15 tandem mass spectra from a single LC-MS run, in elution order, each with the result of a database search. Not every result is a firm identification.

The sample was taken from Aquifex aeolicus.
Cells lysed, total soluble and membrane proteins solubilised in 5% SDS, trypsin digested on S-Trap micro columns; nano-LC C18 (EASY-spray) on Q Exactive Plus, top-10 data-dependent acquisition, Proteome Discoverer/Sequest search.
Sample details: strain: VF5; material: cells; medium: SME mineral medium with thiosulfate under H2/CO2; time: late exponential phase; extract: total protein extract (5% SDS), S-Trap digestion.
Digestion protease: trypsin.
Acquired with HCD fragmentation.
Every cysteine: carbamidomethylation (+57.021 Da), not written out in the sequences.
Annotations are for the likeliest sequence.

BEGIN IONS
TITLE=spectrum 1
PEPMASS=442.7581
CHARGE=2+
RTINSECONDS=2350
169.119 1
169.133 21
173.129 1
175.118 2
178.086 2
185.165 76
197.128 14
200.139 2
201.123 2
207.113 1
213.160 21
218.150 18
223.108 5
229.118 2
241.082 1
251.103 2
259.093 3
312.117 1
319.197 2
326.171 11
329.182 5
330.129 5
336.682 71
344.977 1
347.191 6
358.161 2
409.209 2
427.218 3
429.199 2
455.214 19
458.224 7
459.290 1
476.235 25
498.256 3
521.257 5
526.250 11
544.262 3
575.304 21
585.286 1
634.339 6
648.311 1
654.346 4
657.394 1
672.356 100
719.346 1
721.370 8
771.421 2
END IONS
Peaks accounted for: [(672.36, "y6"), (185.17, "a2"), (336.68, "y6(2+)"), (476.24, "y4"), (213.16, "b2"), (169.13, "int. VP-CO"), (575.30, "y5"), (455.21, "int. PVEE"), (218.15, "y2"), (197.13, "int. VP"), (326.17, "int. PVE"), (526.25, "int. PVEEA"), (458.22, "y4-H2O"), (347.19, "y3"), (330.13, "int. EEA"), (329.18, "y3-H2O"), (654.35, "y6-H2O"), (259.09, "int. EE"), (200.14, "y2-H2O"), (201.12, "y2-NH3"), (358.16, "int. VEE"), (229.12, "int. VE"), (429.20, "int. VEEA"), (771.42, "y7"), (312.12, "int. EEA-H2O"), (241.08, "int. EE-H2O")]
Peptide candidates:
  IVPVEEAK [99%]
Precursor mass error: +0.2 ppm
Matched intensity: 90%
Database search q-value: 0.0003
Taxon: Aquifex aeolicus
Probable co-eluting peptide: YSISDTAK, charge 2, m/z 442.72; its peaks: b2 251.10, y3 319.20, y5 521.26, y6 634.34, y7 721.37

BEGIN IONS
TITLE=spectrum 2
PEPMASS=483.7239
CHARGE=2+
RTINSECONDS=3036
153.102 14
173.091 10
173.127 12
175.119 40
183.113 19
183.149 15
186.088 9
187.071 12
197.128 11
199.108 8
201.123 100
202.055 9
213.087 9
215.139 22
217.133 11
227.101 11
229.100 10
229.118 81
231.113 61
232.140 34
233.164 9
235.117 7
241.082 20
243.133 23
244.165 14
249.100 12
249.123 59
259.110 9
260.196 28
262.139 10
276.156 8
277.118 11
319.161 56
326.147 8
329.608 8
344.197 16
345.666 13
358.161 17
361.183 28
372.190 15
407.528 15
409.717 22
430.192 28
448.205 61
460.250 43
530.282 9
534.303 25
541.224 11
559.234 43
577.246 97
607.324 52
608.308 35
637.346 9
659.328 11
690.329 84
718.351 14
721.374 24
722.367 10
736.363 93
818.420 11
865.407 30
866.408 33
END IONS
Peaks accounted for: [(577.25, "y5"), (690.33, "y6"), (448.21, "y4"), (249.12, "a2"), (319.16, "y3"), (559.23, "y5-H2O"), (430.19, "y4-H2O"), (372.19, "b3-H2O"), (345.67, "y6(2+)"), (277.12, "b2"), (262.14, "y2"), (259.11, "b2-H2O")]
Peptide candidates:
  EFLEEGDK [99%]
Precursor mass error: -1.0 ppm
Matched intensity: 30%
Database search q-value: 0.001
Taxon: Aquifex aeolicus

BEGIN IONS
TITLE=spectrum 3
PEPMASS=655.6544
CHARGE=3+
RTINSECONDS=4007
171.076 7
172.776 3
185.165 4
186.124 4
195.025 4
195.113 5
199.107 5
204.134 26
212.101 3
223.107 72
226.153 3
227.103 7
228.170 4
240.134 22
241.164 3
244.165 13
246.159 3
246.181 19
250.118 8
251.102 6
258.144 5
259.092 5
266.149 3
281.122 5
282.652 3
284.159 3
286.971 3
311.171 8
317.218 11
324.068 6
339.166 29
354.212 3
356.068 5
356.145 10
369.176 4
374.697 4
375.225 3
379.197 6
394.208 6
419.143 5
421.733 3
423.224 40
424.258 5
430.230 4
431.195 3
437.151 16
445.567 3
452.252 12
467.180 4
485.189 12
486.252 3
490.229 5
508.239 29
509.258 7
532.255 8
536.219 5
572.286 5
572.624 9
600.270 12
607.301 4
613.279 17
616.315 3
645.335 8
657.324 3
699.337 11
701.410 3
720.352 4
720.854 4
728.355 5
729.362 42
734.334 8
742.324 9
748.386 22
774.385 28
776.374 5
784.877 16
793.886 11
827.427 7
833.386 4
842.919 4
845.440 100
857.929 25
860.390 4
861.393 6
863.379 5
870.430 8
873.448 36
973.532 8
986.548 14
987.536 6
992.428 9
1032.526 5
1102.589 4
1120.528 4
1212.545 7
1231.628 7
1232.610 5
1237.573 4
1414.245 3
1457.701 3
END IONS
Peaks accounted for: [(845.44, "y7"), (223.11, "a2"), (729.36, "y12(2+)"), (423.22, "y7(2+)"), (508.24, "b4"), (857.93, "y14(2+)"), (240.13, "int. KE-H2O"), (748.39, "y6"), (246.18, "y2"), (613.28, "int. PEEEK"), (784.88, "y13-H2O(2+)"), (452.25, "int. EKPP"), (600.27, "int. PPFEE"), (485.19, "int. EPEE"), (699.34, "int. PPFEEV"), (793.89, "y13(2+)"), (356.15, "int. EPE"), (572.62, "y14(3+)+i"), (992.43, "b8"), (734.33, "b6"), (973.53, "y8"), (227.10, "int. EP"), (827.43, "y7-H2O"), (1231.63, "y10"), (251.10, "b2"), (379.20, "b3"), (863.38, "b7"), (490.23, "b4-H2O"), (195.11, "int. PP"), (572.29, "y14(3+)"), (258.14, "int. KE"), (199.11, "int. EP-CO"), (259.09, "int. EE"), (374.70, "y6(2+)"), (860.39, "b14(2+)"), (720.85, "y12-NH3(2+)"), (228.17, "y2-H2O"), (720.35, "y12-H2O(2+)"), (486.25, "y4-H2O"), (616.32, "y10(2+)"), (375.23, "y3"), (226.15, "int. KP")]
Peptide candidates:
  SYKEPEEEKPPFEEVK [99%]
Precursor mass error: -0.1 ppm
Matched intensity: 60%
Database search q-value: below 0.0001
Taxon: Aquifex aeolicus

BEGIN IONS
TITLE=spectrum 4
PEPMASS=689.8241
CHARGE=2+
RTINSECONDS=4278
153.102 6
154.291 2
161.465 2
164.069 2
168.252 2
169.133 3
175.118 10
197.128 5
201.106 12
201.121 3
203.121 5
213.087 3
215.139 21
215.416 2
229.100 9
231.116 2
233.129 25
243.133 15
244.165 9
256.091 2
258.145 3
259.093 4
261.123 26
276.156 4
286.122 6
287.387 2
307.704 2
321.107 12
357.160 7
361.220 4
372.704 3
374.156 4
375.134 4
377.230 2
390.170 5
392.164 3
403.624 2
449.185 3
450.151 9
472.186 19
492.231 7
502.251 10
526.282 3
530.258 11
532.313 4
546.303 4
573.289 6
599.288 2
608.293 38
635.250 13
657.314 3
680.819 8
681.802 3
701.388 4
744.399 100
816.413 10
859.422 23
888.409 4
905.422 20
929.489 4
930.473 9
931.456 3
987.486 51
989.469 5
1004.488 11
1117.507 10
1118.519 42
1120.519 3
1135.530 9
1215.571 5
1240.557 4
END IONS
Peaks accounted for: [(744.40, "y7"), (987.49, "y10"), (1118.52, "y11"), (608.29, "y12(2+)"), (261.12, "b2"), (233.13, "a2"), (859.42, "y8"), (472.19, "int. PMGAD"), (635.25, "b6"), (201.11, "int. PM-CO"), (175.12, "y1"), (1117.51, "b11"), (229.10, "int. PM"), (930.47, "y9"), (680.82, "parent-H2O(2+)"), (357.16, "int. PMGA"), (286.12, "int. PMG"), (1215.57, "y12"), (375.13, "int. MGAD"), (546.30, "y5"), (374.16, "b3-H2O"), (361.22, "y3"), (392.16, "b3"), (449.19, "b4"), (213.09, "int. DP"), (372.70, "y7(2+)"), (599.29, "y12-H2O(2+)")]
Peptide candidates:
  YPMGADPTGQVSR [99%]
Precursor mass error: -0.8 ppm
Matched intensity: 64%
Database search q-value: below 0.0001
Taxon: Aquifex aeolicus

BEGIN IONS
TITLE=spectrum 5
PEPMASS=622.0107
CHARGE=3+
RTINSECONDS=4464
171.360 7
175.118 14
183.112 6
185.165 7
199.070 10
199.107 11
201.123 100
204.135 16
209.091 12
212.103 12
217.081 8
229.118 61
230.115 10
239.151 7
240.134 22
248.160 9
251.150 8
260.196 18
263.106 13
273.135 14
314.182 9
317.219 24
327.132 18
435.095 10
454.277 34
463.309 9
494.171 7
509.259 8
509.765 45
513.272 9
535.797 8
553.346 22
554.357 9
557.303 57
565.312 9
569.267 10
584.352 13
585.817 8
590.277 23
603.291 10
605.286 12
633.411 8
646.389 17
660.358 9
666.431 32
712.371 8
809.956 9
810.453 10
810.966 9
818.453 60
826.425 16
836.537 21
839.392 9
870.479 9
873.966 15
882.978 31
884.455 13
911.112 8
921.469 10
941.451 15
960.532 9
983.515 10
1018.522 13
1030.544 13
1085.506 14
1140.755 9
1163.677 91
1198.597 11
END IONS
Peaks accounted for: [(201.12, "a2"), (1163.68, "y11"), (229.12, "b2"), (818.45, "y15(2+)"), (454.28, "y4"), (666.43, "y6"), (882.98, "y16(2+)"), (317.22, "y3"), (553.35, "y5"), (836.54, "y8"), (646.39, "y12(2+)"), (204.14, "y2"), (873.97, "y16-H2O(2+)"), (1085.51, "b10"), (212.10, "int. TQ-H2O"), (199.11, "int. PT"), (1198.60, "b11"), (199.07, "int. DT-H2O"), (230.12, "int. TQ"), (251.15, "int. HI"), (217.08, "int. DT")]
Peptide candidates:
  VEDTQKPTEGIIVHIGK [99%]
Precursor mass error: +0.1 ppm
Matched intensity: 51%
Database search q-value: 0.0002
Taxon: Aquifex aeolicus

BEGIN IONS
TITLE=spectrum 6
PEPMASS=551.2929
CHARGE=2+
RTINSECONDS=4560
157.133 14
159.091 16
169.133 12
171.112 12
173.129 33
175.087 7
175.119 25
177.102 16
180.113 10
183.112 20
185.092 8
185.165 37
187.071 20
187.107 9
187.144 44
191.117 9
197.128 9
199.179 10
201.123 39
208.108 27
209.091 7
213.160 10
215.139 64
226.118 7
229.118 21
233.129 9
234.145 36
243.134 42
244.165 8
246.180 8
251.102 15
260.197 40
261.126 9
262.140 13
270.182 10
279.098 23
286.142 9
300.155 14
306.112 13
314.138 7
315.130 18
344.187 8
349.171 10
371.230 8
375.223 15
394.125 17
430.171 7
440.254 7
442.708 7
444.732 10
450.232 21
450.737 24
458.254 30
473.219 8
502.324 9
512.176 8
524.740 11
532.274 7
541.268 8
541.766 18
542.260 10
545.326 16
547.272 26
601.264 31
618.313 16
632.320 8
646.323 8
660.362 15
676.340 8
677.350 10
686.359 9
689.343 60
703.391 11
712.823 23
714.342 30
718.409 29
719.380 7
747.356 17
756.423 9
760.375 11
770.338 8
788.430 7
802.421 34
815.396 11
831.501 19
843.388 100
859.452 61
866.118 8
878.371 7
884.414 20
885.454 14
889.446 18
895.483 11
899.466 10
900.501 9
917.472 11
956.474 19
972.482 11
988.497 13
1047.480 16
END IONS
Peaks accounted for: [(215.14, "a2"), (859.45, "y8"), (243.13, "b2"), (545.33, "y5"), (660.36, "y6"), (375.22, "y3"), (262.14, "y2"), (988.50, "y9")]
Peptide candidates:
  LEAQDLGIDK [90%]
Precursor mass error: -0.1 ppm
Matched intensity: 13%
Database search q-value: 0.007
Taxon: Aquifex aeolicus

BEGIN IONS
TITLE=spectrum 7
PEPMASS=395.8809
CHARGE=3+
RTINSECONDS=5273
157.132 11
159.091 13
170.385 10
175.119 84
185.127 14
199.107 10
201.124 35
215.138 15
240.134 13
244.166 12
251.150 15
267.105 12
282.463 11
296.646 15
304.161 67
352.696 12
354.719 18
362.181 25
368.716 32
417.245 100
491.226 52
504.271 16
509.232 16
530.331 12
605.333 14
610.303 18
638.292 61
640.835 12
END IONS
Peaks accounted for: [(417.25, "y3"), (175.12, "y1"), (304.16, "y2"), (638.29, "b5-H2O"), (491.23, "b4-H2O"), (362.18, "b3-H2O"), (509.23, "b4"), (251.15, "int. IH"), (215.14, "a2"), (530.33, "y4")]
Peptide candidates:
  EIHEFLLER [99%]
Precursor mass error: +1.6 ppm
Matched intensity: 61%
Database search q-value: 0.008
Taxon: Aquifex aeolicus

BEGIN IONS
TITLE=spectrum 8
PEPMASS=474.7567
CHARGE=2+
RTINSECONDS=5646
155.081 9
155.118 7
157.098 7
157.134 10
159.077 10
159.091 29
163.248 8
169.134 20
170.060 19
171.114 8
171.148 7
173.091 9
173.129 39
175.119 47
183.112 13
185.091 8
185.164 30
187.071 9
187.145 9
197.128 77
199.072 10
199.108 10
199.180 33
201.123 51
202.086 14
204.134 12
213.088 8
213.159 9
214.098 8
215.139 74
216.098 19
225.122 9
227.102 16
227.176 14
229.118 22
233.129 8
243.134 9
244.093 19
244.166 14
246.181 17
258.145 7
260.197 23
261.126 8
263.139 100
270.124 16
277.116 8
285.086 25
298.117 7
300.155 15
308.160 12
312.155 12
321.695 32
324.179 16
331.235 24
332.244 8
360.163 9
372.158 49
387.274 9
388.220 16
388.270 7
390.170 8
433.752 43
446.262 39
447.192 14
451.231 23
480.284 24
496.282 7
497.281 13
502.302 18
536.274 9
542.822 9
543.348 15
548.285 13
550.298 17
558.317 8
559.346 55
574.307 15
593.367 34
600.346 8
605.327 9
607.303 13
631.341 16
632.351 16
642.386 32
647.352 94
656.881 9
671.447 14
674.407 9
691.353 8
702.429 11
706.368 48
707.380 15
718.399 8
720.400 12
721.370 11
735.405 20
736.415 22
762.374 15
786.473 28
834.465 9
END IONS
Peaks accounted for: [(215.14, "a2"), (559.35, "y5"), (372.16, "b3-H2O"), (446.26, "y4"), (642.39, "y6-CH4SO"), (331.24, "y3"), (260.20, "y2"), (243.13, "b2"), (225.12, "b2-H2O"), (390.17, "b3")]
Peptide candidates:
  EIM[Oxidation]LDALK [99%]
Precursor mass error: -1.0 ppm
Matched intensity: 17%
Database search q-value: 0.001
Taxon: Aquifex aeolicus

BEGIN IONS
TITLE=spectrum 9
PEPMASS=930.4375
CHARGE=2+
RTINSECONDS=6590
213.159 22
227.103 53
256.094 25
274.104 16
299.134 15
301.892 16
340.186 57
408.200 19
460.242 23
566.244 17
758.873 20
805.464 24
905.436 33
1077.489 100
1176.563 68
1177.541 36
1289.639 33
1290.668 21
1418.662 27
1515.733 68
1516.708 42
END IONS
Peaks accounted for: [(1077.49, "y10"), (1176.56, "y11"), (1515.73, "y14"), (340.19, "int. PEI"), (227.10, "int. PE"), (1289.64, "y12"), (905.44, "y8"), (1418.66, "y13"), (256.09, "b3-H2O"), (213.16, "int. IV"), (274.10, "b3")]
Peptide candidates:
  EGSAPEIVGDGGILCEEK [90%]
Precursor mass error: -0.8 ppm
Matched intensity: 68%
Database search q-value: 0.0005
Taxon: Aquifex aeolicus

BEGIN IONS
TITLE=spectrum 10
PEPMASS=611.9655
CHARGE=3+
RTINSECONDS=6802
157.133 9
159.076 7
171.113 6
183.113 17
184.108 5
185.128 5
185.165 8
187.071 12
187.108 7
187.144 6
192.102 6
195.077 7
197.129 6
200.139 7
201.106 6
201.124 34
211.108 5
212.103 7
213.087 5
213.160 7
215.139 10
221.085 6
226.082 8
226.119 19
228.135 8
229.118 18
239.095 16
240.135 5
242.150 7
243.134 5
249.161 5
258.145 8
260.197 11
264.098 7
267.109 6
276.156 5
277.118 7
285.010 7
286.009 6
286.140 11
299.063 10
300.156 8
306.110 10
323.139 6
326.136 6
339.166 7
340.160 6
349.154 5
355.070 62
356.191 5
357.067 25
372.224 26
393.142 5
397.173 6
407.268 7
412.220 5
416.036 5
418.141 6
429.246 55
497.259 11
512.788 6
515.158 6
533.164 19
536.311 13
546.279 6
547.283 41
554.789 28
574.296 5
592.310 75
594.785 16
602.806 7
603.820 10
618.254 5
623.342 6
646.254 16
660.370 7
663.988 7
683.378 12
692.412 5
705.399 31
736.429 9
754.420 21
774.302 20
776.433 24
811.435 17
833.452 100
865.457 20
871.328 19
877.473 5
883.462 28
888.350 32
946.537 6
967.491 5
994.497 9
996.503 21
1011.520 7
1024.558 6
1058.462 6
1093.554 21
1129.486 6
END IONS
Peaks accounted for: [(833.45, "y8"), (592.31, "y5"), (429.25, "y4"), (888.35, "b8"), (705.40, "y6"), (372.22, "y3"), (776.43, "y7"), (774.30, "b7"), (871.33, "b8-NH3"), (533.16, "b5"), (646.25, "b6"), (258.15, "y2-NH3"), (242.15, "int. LGA"), (1129.49, "b11"), (1058.46, "b10"), (418.14, "b4"), (515.16, "b5-H2O"), (946.54, "y9"), (618.25, "a6"), (356.19, "int. LQN"), (412.22, "y4-NH3")]
Peptide candidates:
  AGECDLQNLGAIYGPQK [99%]
Precursor mass error: +1.1 ppm
Matched intensity: 36%
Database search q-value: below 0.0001
Taxon: Aquifex aeolicus

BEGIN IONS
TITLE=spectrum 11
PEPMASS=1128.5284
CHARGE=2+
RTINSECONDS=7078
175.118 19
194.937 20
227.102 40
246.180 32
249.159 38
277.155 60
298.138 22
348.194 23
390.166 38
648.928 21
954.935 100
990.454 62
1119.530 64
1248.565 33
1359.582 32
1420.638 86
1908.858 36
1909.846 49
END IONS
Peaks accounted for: [(954.94, "y16(2+)"), (1420.64, "y12"), (1119.53, "parent-H2O(2+)"), (990.45, "y17(2+)"), (277.16, "b2"), (1909.85, "y16+i"), (227.10, "int. PE"), (249.16, "a2"), (390.17, "int. PEY"), (1908.86, "y16"), (246.18, "y2"), (348.19, "b3"), (298.14, "int. APE")]
Peptide candidates:
  YLAPEYVGEEHYEVAMEVK [60%]
  another sequence or form [40%]

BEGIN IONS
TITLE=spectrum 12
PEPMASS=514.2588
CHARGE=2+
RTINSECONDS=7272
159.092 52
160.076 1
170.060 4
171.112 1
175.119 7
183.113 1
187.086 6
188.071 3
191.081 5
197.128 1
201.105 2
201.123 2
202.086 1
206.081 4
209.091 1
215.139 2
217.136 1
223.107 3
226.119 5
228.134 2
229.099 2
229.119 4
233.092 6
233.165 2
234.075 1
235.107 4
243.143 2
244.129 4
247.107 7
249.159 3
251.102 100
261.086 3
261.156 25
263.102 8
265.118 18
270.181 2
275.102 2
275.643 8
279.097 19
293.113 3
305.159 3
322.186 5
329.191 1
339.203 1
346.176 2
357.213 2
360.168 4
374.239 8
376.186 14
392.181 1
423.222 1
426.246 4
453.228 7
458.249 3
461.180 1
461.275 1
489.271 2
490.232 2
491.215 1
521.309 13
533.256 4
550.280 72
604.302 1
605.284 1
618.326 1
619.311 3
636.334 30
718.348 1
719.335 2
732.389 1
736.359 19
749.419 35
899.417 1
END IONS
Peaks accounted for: [(251.10, "a2"), (749.42, "y6"), (636.33, "y5"), (261.16, "y2"), (279.10, "b2"), (376.19, "int. IDF"), (521.31, "y4"), (374.24, "y3"), (263.10, "int. DF"), (244.13, "y2-NH3"), (229.12, "int. ID"), (235.11, "int. DF-CO"), (261.09, "b2-H2O"), (619.31, "y5-NH3"), (201.12, "int. ID-CO"), (243.14, "y2-H2O"), (357.21, "y3-NH3"), (228.13, "int. LN"), (489.27, "int. IDFL"), (490.23, "int. DFLN"), (732.39, "y6-NH3"), (618.33, "y5-H2O"), (392.18, "b3")]
Peptide candidates:
  DYIDFLNK [99%]
Precursor mass error: +0.8 ppm
Matched intensity: 49%
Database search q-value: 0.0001
Taxon: Aquifex aeolicus
Probable co-eluting peptide: EYWPMFR, charge 2, m/z 514.74; its peaks: y1 175.12, b2 293.11, y2 322.19, y3 453.23, y4 550.28, y5 736.36, y6 899.42

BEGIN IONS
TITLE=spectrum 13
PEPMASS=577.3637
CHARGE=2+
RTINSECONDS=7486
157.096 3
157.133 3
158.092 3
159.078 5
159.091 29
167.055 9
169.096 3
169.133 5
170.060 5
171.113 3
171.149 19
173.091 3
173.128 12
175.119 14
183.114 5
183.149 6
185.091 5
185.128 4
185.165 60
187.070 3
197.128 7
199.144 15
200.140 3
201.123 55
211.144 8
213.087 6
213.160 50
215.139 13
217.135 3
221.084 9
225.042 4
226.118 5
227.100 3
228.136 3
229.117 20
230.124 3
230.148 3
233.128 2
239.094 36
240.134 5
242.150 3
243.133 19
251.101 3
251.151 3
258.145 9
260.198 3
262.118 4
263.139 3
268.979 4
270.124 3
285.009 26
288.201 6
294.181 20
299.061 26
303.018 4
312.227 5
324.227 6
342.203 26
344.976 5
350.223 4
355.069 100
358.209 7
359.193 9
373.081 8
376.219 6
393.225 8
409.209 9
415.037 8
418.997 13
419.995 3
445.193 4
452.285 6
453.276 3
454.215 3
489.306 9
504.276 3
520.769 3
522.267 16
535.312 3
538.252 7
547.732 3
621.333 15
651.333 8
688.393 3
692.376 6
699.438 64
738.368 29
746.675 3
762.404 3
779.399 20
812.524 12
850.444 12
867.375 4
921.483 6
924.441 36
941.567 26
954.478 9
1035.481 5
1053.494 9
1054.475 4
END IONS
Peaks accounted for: [(699.44, "y6"), (185.17, "a2"), (213.16, "b2"), (342.20, "b3"), (941.57, "y8"), (812.52, "y7"), (489.31, "y4"), (359.19, "y3-NH3"), (358.21, "y3-H2O"), (452.29, "int. PLIQ"), (324.23, "int. LPL"), (376.22, "y3"), (350.22, "y6(2+)"), (230.15, "y2-H2O")]
Peptide candidates:
  VLELPLIQTK [98%]
Precursor mass error: +0.9 ppm
Matched intensity: 25%
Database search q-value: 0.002
Taxon: Aquifex aeolicus
Probable co-eluting peptide: VEWSLEDFK, charge 2, m/z 576.78; its peaks: b2 229.12, y2 294.18, y3 409.21, y4 538.25, y5 651.33, y6 738.37, y7 924.44, y8 1053.49

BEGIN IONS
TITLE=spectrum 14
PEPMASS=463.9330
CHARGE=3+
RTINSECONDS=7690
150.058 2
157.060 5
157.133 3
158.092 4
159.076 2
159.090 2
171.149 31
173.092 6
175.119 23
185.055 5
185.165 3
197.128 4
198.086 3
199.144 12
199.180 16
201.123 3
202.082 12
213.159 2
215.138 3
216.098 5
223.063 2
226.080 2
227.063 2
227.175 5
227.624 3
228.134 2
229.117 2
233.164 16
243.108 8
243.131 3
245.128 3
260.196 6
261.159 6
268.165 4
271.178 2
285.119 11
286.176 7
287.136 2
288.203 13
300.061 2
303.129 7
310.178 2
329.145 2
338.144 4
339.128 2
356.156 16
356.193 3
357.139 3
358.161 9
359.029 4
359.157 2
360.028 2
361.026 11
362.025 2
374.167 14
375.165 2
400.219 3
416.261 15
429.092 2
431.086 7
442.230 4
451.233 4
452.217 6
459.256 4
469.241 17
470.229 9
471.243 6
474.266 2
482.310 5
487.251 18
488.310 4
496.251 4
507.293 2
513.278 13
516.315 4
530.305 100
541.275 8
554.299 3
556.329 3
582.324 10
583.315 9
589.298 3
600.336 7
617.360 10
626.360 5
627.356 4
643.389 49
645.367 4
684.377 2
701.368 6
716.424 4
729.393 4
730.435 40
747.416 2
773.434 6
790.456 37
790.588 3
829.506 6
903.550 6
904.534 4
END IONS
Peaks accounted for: [(530.31, "y4"), (643.39, "y5"), (790.46, "y6"), (175.12, "y1"), (487.25, "b5"), (469.24, "b5-H2O"), (356.16, "b4-H2O"), (199.18, "int. LI-CO"), (233.16, "int. IF-CO"), (416.26, "y3"), (374.17, "b4"), (288.20, "y2"), (513.28, "y4-NH3"), (202.08, "b2"), (285.12, "b3-H2O"), (582.32, "b6-H2O"), (470.23, "b5-NH3"), (243.11, "int. NQ"), (600.34, "b6"), (303.13, "b3"), (286.18, "int. TAL"), (261.16, "int. IF"), (173.09, "int. TA"), (773.43, "y6-NH3"), (626.36, "y5-NH3"), (216.10, "int. NT"), (227.18, "int. LI"), (185.06, "b2-NH3"), (268.17, "int. TAL-H2O"), (729.39, "b7-H2O"), (459.26, "a5"), (158.09, "y1-NH3"), (400.22, "int. NTAL"), (356.19, "int. INQ"), (198.09, "int. NT-H2O"), (357.14, "b4-NH3"), (228.13, "int. IN"), (271.18, "y2-NH3"), (287.14, "int. NTA")]
Peptide candidates:
  SNTALIFINQIR [99%]
Precursor mass error: -0.3 ppm
Matched intensity: 61%
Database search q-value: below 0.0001
Taxon: Aquifex aeolicus

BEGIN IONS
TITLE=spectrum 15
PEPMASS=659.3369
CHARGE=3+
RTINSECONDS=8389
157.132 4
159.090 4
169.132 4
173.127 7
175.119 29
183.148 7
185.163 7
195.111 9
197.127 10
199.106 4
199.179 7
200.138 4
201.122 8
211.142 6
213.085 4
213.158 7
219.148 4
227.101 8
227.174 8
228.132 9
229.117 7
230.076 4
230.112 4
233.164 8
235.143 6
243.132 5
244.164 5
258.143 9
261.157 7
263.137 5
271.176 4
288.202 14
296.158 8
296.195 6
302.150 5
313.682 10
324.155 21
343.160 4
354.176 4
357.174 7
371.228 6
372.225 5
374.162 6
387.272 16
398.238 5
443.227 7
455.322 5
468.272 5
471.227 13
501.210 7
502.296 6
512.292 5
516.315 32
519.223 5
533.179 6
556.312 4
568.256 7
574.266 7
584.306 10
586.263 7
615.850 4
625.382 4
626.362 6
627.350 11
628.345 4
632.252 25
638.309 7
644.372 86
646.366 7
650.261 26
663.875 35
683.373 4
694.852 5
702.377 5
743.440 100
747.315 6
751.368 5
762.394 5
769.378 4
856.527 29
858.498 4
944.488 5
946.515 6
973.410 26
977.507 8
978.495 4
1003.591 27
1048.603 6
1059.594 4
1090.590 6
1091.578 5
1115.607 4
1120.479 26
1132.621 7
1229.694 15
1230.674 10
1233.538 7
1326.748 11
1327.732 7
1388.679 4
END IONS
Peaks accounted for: [(743.44, "y6"), (644.37, "y5"), (663.88, "y11(2+)"), (516.32, "y4"), (856.53, "y7"), (175.12, "y1"), (1003.59, "y8"), (973.41, "b10"), (1120.48, "b11"), (650.26, "b7"), (632.25, "b7-H2O"), (324.16, "int. PPE"), (387.27, "y3"), (1229.69, "y10"), (288.20, "y2"), (471.23, "int. PPEF"), (1326.75, "y11"), (627.35, "y5-NH3"), (313.68, "y5-H2O(2+)"), (584.31, "int. PPEFI"), (195.11, "int. PP"), (228.13, "int. VQ"), (201.12, "int. EV-CO"), (227.10, "int. PE"), (233.16, "int. FI-CO"), (229.12, "int. EV"), (213.16, "int. IV"), (586.26, "b7-CH4SO"), (185.16, "int. IV-CO"), (357.17, "int. VQE"), (261.16, "int. FI"), (501.21, "b6-H2O"), (502.30, "y8(2+)"), (747.32, "b8"), (626.36, "y5-H2O"), (372.23, "y6(2+)"), (519.22, "b6"), (199.11, "int. PE-CO"), (271.18, "y2-NH3"), (1115.61, "y9-NH3"), (683.37, "int. PPEFIV"), (354.18, "b5-CH4SO"), (200.14, "int. VQ-CO")]
Peptide candidates:
  VGGGM[Oxidation]TMPPEFIVQEVLR [98%]
Precursor mass error: -0.9 ppm
Matched intensity: 69%
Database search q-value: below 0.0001
Taxon: Aquifex aeolicus